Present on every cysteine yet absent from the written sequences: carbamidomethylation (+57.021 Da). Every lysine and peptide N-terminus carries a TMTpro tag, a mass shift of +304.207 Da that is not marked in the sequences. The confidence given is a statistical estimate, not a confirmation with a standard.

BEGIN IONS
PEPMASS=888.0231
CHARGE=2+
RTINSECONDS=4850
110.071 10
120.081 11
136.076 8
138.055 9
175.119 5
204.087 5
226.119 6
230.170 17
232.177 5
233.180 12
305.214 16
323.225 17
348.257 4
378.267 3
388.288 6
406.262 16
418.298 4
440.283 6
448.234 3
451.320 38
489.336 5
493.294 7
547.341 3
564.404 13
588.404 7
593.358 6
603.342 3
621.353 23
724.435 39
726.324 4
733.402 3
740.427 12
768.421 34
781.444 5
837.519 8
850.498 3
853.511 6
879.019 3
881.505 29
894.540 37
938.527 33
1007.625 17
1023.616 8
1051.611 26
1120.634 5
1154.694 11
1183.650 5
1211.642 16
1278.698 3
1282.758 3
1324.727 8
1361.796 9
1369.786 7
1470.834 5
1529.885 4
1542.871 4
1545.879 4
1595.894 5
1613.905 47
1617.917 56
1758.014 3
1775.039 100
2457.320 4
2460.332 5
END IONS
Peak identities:
y(1)	451.320
y(2)	564.404
y(3)	724.435
y(4)	837.519
y(5)	894.540
y(6)	1007.625
y(7)	1154.694
y(8)	1282.758
y(9)	1369.786
b(1)	406.262
b(2)	493.294
b(3)	621.353
b(4)	768.421
b(5)	881.505
b(6)	938.527
b(7)	1051.611
b(8)	1211.642
b(9)	1324.727
b(3)-H2O	603.342
a(1)	378.267
a(3)	593.358
a(4)	740.427
a(5)	853.511
a(7)	1023.616
a(8)	1183.650
parent-H2O(2+)	879.019
parent	1775.039
F immonium	120.081
intact tag	305.214
Best candidate: TSQFLGICIK
Match probability: 0.99
Monoisotopic mass: 1774.0308 Da; Matched intensity: 64%; Cleavages seen: 9 of 9; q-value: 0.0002; Source protein: Large ribosomal subunit protein bL19m (Mrpl19, A6IAH2); Location: 130-139; Protein's organism: Rattus norvegicus; Measured neutral mass: 1774.032 Da; Order not shown by the fragments: none

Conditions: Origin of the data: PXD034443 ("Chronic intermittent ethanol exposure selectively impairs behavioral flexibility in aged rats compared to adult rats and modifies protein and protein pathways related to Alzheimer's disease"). Biological source: Rattus norvegicus. Recorded for this sample: material: hippocampus; time: aged (70 weeks old at start); tmt mix: ethanol gavage and water gavage rats; fraction: 20. Proteolysis: trypsin. Instrument = Q Exactive HF.